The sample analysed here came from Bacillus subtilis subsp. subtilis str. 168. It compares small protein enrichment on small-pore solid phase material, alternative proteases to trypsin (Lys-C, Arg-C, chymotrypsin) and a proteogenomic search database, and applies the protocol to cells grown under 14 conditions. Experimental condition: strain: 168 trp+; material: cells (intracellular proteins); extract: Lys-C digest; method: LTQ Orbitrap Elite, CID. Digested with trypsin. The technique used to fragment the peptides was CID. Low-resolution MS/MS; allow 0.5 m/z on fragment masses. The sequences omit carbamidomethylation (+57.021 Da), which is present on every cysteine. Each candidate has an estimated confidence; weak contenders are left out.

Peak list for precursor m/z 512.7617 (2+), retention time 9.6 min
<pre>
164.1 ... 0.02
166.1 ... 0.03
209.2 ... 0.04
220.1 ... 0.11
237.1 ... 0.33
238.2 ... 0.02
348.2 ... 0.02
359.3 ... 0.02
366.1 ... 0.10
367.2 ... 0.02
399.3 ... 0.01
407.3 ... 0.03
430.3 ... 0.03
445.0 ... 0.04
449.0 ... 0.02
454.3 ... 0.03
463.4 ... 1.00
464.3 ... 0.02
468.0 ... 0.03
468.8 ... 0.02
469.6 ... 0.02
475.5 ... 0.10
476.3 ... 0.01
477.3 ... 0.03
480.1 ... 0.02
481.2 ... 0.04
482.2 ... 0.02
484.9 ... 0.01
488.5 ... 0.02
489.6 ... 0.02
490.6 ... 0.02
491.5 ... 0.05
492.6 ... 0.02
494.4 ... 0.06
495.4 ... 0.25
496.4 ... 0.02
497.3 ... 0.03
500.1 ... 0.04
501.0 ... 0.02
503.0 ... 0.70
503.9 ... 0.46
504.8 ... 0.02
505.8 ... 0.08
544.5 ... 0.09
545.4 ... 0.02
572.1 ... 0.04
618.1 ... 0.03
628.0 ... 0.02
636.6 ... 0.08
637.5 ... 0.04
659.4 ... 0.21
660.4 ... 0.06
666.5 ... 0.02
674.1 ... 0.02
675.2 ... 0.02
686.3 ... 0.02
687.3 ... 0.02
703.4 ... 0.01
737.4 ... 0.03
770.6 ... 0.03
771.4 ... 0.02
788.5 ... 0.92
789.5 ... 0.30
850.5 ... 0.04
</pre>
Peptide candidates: {"VHEDNAAIR": "99%"}
PTMs: none | Molecular formula: C42H69N15O15 | Mass error: -0.9 ppm | Bonds covered: 8 of 8 | From protein: Large ribosomal subunit protein uL30 (rpmD, P19947) | Location: 36-44 | Neutral mass: 1023.509 Da | Specificity: one end was not made by the enzyme
Peak labels: 359.3 [y3], 430.3 [y4], 544.5 [y5], 659.4 [y6], 788.5 [y7], 463.4 [y8^2], 237.1 [b2], 366.1 [b3], 481.2 [b4], 737.4 [b7], 850.5 [b8], 770.6 [y7-18], 209.2 [a2], 367.2 [b3 M+1], 482.2 [b4 M+1], 545.4 [y5 M+1], 660.4 [y6 M+1], 789.5 [y7 M+1]